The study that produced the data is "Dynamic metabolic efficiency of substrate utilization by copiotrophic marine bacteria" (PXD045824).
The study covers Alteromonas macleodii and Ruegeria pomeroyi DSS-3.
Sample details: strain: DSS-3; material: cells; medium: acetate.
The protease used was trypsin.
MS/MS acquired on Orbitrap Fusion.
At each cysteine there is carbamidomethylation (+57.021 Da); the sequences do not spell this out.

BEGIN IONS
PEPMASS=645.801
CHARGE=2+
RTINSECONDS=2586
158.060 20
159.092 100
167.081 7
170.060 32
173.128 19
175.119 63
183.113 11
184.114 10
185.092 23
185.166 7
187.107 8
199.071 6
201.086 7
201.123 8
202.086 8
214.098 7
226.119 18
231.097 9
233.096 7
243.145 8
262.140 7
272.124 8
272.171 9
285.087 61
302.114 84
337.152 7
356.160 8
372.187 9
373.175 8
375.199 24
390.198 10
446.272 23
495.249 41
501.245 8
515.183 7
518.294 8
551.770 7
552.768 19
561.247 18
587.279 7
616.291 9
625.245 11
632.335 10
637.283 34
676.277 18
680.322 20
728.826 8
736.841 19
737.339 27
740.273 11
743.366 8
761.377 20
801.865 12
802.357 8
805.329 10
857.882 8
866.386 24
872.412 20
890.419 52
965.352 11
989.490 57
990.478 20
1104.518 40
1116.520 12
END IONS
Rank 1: WDVEENKQDK
Reliability: almost certain
Formula: C55H83N15O21
Species: Ruegeria pomeroyi
Residues the ladder does not order: D9-K10
Explained peaks:
y2	262.14
y3	390.20
y4	518.29
y5	632.34
y6	761.38
y7	890.42
y8	989.49
y8²⁺	495.25
y9	1104.52
y9²⁺	552.77
b2	302.11
y3-H2O	372.19
y3-NH3	373.18
y6-H2O	743.37
y7-H2O	872.41
precursor-NH3²⁺	637.28
int. NK	243.15
imm. W	159.09